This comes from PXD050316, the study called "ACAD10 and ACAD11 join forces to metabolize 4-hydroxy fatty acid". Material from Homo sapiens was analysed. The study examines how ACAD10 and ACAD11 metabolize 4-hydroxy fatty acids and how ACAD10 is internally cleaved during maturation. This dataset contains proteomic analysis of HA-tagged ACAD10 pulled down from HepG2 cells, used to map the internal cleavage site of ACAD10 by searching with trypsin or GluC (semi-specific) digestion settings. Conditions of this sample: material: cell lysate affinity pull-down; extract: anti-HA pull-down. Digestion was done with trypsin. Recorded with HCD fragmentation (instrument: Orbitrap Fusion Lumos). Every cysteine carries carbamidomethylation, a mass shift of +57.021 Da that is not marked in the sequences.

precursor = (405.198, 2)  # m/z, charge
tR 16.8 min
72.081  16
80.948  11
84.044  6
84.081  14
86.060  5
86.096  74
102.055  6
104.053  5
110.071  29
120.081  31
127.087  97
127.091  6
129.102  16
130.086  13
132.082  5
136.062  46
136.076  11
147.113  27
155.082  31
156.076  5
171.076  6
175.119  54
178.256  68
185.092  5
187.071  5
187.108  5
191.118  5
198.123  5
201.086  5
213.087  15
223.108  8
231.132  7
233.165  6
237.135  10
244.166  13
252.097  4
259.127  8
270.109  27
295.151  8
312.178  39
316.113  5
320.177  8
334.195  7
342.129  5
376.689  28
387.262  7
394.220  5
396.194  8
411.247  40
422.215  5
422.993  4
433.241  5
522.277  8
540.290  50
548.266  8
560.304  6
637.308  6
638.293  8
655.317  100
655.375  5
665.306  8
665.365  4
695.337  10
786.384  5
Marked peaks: 72.081: imm. V; 84.044: imm. E-H2O; 102.055: imm. E; 110.071: imm. H; 127.087: a2; 155.082: b2; 175.119: y1; 185.092: internal PD-CO; 213.087: internal PD; 237.135: internal VH; 252.097: b3-H2O; 270.109: b3; 295.151: y2-NH3; 312.178: y2; 342.129: internal PDE; 376.689: y6(2+); 394.220: y3-NH3; 396.194: parent-H2O(2+); 411.247: y3; 522.277: y4-H2O; 540.290: y4; 637.308: y5-H2O; 638.293: y5-NH3; 655.317: y5
Proposed peptide: GPDEVHR (confident, 99%)
Formula: C33H52N12O12
Monoisotopic mass: 808.3828 Da
Share of listed intensity explained: 55%
Bonds covered: 6 of 6
Protein match: Acyl-CoA dehydrogenase family member 10 (ACAD10, Q6JQN1)
Organism: Homo sapiens
Neutral mass: 808.381 Da
Order not shown by the fragments: none